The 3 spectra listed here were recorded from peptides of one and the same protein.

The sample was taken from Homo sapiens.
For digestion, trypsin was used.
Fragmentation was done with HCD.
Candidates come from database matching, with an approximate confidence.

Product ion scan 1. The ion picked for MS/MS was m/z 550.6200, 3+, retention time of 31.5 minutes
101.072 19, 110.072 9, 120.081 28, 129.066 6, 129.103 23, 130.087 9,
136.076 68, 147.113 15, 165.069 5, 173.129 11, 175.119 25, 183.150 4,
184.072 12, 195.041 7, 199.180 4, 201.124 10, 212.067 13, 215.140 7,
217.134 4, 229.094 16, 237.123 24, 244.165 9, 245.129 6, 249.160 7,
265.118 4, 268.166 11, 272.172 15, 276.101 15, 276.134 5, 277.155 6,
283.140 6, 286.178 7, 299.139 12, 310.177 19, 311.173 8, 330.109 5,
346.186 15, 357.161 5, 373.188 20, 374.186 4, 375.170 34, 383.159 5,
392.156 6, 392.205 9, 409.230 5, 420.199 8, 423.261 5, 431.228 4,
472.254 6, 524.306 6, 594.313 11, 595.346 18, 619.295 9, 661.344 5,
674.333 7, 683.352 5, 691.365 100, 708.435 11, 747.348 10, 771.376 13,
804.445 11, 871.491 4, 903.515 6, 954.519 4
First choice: M(+15.99)QVPFQVLPGQHPR (prob. 90%)
Identified fragments: 175.119: y1, 272.172: y2, 409.230: y3, 594.313: y5, 691.365: y6, 346.186: y6^2, 804.445: y7, 903.515: y8, 276.101: b2, 375.170: b3, 619.295: b5, 747.348: b6, 392.205: y3-17, 674.333: y6-17, 311.173: b3-64, 357.161: b3-18, 683.352: b6-64, 268.166: LPG internal, 283.140: PGQ internal, 373.188: PFQ internal, 420.199: PGQH internal, 472.254: QVPF internal, 101.072: immonium Q, 110.072: immonium H, 120.081: immonium F

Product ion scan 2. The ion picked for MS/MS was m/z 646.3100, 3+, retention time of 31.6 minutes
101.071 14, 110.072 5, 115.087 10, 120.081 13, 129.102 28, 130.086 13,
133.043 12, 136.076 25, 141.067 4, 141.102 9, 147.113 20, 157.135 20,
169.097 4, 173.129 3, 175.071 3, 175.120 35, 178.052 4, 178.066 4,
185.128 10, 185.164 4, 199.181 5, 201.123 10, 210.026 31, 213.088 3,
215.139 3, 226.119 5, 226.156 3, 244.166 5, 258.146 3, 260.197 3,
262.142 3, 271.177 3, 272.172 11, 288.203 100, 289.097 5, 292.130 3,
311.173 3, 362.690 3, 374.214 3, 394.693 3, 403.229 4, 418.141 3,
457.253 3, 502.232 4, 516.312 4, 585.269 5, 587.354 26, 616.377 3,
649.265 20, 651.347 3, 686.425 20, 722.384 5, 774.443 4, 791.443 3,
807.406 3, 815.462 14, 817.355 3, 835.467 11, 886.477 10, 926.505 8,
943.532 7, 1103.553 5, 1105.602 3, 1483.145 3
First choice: QFKDM(+15.99)PAC(+57.02)QEVALDIR (prob. 90%)
Identified fragments: 175.120: y1, 288.203: y2, 403.229: y3, 516.312: y4, 587.354: y5, 686.425: y6, 815.462: y7, 943.532: y8, 1103.553: y9, 271.177: y2-17, 926.505: y8-17, 502.232: b4-17, 649.265: b5-17, 817.355: b7-17, 101.071: a1, 141.102: PA-28 internal, 157.135: AL-28 internal, 169.097: PA internal, 185.128: AL internal, 289.097: C(+57.02)Q internal, 418.141: C(+57.02)QE internal, 120.081: immonium F, 133.043: immonium C(cam)

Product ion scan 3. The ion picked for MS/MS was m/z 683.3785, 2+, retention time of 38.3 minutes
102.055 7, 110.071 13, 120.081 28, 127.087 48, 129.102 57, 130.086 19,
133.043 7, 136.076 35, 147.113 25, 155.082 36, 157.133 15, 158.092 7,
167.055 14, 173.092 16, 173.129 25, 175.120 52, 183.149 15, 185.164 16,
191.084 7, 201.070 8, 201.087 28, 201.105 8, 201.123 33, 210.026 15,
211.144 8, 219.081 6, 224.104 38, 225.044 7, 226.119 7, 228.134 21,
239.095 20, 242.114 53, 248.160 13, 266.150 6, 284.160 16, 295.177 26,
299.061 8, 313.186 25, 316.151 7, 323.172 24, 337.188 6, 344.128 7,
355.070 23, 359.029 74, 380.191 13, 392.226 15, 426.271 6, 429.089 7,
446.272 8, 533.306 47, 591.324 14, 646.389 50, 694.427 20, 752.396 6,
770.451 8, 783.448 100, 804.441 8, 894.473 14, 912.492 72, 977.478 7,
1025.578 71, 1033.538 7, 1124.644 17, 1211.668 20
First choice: GPSVLEHLSSLAR (prob. 99%)
Identified fragments: 175.120: y1, 446.272: y4, 533.306: y5, 646.389: y6, 783.448: y7, 392.226: y7^2, 912.492: y8, 1025.578: y9, 1124.644: y10, 1211.668: y11, 155.082: b2, 242.114: b3, 158.092: y1-17, 894.473: y8-18, 224.104: b3-18, 323.172: b4-18, 127.087: a2, 173.129: LS-28 internal, 201.123: LS internal, 266.150: PSV-18 internal, 284.160: PSV internal, 380.191: LEH internal, 102.055: immonium E, 110.071: immonium H

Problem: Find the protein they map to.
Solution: Dynein axonemal heavy chain 1 (DNAH1, Q9P2D7).